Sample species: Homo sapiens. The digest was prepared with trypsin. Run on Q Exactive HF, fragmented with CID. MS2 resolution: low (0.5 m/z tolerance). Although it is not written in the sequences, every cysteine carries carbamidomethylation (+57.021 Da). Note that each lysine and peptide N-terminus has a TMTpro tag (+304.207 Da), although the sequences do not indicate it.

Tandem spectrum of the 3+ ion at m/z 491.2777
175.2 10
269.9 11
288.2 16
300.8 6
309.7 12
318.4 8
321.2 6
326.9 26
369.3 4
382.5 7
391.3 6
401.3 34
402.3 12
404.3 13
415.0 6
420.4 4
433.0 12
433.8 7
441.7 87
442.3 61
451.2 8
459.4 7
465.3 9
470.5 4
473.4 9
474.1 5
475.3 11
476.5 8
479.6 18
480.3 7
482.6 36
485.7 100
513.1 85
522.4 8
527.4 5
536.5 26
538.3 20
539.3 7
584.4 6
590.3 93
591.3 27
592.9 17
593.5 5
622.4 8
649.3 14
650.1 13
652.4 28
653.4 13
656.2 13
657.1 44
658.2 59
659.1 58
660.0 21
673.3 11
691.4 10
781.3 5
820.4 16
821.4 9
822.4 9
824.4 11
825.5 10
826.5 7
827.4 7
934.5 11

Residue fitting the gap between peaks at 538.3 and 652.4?
A gap of 114.1 fits asparagine (N), residue mass 114.0.

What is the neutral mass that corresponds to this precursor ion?
Result 1470.811 Da; calc: (m/z − 1.00728) × 3.

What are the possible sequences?
VADTENHLIR [firm]

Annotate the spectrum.
ion	m/z
p-H2O+++	485.7
b3+	590.3
y7++	441.7
y3+	401.3
y5+	652.4
b3+ isotope	591.3
b7++	536.5
y5++	326.9
y4+	538.3
b8++	592.9
b5+	820.4
y2+	288.2
b9++	649.3
b1+	404.3
y5+ isotope	653.4
y3+ isotope	402.3
b2+	475.3
b6+	934.5
b4+	691.4
y1+	175.2
b5+ isotope	821.4
y4+ isotope	539.3
y6++	391.3
y6+	781.3
b7-H2O++	527.4

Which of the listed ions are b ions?
b1, b2, b3, b4, b5, b6, b7, b8 and b9.

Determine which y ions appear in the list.
y1, y2, y3, y4, y5, y6 and y7.

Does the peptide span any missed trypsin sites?
Zero.

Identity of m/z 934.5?
For m/z 934.5, the assignment is b6+: the first 6 residues (VADTEN), charge 1+.